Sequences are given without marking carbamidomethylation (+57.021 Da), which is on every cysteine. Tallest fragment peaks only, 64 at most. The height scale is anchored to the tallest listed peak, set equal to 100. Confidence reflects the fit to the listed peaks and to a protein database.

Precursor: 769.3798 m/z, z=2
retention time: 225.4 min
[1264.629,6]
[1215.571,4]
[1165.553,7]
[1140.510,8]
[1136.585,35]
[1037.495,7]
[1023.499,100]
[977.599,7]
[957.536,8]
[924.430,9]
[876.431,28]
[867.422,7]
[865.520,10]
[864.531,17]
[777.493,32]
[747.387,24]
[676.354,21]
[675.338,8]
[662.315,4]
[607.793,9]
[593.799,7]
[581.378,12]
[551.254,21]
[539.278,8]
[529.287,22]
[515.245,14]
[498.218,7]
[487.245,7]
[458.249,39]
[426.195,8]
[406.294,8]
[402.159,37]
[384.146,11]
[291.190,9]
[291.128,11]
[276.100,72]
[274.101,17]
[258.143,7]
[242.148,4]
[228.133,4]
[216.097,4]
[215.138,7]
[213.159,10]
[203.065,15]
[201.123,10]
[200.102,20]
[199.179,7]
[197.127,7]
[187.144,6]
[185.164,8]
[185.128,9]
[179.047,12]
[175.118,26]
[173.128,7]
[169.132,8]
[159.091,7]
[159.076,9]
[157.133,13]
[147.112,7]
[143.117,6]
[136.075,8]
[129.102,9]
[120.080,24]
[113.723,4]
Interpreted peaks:
175.118: y1
458.249: y3
529.287: y4
676.354: y5
747.387: y6
876.431: y7
1023.499: y8
1136.585: y9
1264.629: y10
203.065: b2
274.101: b3
402.159: b4
515.245: b5
662.315: b6
384.146: b4-H2O
498.218: b5-NH3
200.102: internal AQ
242.148: internal QI
120.080: imm. F
159.091: imm. W
Call: SDAQIFEAFAPWR 0.90
Chemical formula: C72H100N18O20 | Monoisotopic mass: 1536.7361 Da | Precursor error: +5.8 ppm | Bond coverage: 10 of 12 | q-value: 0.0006 | Termini: one end was not made by the enzyme

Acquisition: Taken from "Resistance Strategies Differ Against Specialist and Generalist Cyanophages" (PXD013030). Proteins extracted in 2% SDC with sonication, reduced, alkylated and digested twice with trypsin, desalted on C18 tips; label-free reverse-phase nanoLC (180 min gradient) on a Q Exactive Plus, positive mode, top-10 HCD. Sample details: organism: Synechococcus; treatment: cyanophage infection. The protease here was trypsin. The spectra were recorded with HCD fragmentation.